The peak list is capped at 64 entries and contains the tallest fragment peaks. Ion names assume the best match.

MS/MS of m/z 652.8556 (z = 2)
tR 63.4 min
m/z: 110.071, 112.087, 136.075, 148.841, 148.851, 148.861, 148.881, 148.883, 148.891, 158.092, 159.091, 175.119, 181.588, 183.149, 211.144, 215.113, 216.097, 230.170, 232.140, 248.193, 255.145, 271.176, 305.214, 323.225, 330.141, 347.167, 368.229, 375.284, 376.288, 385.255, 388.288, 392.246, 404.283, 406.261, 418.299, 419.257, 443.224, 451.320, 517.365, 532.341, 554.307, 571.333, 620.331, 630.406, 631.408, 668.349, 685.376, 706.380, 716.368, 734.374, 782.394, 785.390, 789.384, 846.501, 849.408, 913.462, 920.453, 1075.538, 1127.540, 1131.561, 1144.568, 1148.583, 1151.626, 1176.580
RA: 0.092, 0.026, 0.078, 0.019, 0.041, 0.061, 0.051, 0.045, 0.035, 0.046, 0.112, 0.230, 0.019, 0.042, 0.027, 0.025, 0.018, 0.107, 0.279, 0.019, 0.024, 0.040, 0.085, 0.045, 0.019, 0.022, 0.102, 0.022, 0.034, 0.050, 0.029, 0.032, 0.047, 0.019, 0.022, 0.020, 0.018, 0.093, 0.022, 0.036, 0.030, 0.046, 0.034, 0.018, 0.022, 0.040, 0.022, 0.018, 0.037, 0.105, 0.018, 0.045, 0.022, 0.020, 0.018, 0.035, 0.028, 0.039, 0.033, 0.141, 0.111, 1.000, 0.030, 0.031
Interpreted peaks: 175.119 = y(1) +R, 385.255 = y(3) +PL, 571.333 = y(4) +W, 685.376 = y(5) +N, 913.462 = y(8) +GGN, 392.246 = b(1) +(+304.21)-S, 620.331 = b(4) +GGN, 734.374 = b(5) +N, 920.453 = b(6) +W, 158.092 = y(1)-NH3, 271.176 = y(2)-NH3, 368.229 = y(3)-NH3, 554.307 = y(4)-NH3, 668.349 = y(5)-NH3, 782.394 = y(6)-NH3, 716.368 = b(5)-H2O, 706.380 = a(5), 112.087 = immonium R-NH3, 159.091 = immonium W, 305.214 = tag ion
Proposed peptide: (+304.21)-SGGNNWPLR
Conf.: 0.99
Calculated monoisotopic mass: 1303.6958 Da | Error: +0.7 ppm | Share of listed intensity explained: 28% | Source protein: Arylsulfatase B (Arsb, P50429) | Protein positions: 308-316 | Precursor neutral mass: 1303.697 Da

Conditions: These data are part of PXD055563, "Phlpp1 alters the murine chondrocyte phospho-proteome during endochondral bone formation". Biological source: Mus musculus. The sample: material: chondrocytes; extract: total protein (unenriched); fraction: 05. The proteins had been digested by trypsin. MS instrument: Orbitrap Fusion Lumos.